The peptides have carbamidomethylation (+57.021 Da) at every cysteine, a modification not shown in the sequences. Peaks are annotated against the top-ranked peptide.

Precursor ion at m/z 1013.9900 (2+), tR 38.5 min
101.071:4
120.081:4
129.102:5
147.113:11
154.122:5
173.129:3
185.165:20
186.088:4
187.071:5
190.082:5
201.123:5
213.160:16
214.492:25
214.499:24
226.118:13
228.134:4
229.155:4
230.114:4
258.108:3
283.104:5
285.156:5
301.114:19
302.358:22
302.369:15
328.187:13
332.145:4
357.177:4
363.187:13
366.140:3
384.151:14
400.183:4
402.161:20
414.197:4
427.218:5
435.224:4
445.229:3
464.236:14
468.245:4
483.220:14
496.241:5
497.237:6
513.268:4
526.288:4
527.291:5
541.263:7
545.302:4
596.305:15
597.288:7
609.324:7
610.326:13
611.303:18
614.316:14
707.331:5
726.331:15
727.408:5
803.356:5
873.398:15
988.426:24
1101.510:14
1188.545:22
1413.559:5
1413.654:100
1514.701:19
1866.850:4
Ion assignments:
y12 1413.654
y8 988.426
y10 1188.545
a2 185.165
DGQT internal 402.161
DGQ internal 301.114
y13 1514.701
y5 611.303
b2 213.160
y6 726.331
y7 873.398
b6-18 596.305
b6 614.316
y4 464.236
y9 1101.510
PQ internal 226.118
y3 363.187
b3 328.187
y1 147.113
b6-17 597.288
PQSLD internal 541.263
y1-18 129.102
SL internal 201.123
y12(2+) 707.331
b5-17 496.241
LDGQ internal 414.197
imm. Q 101.071
QT internal 230.114
imm. F 120.081
GQ internal 186.088
b5 513.268
SL-28 internal 173.129
Best hit: VLDGQTPQSLDFDFTSEK (confidence 99%)
Formula: C89H135N21O33
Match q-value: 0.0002
Protein match: Membrane protein insertase YidC (yidC, Q5ZR81)
Measured neutral mass: 2025.965 Da
Cleavage: one end was not made by the enzyme
Residues whose order the peaks leave open: V1-L2, G4-Q5, P7-Q8, S16-E17

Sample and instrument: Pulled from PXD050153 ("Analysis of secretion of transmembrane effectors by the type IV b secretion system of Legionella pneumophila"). organism=Legionella pneumophila. Peptides were produced with trypsin as the protease. Which instrument and fragmentation? Q Exactive and HCD.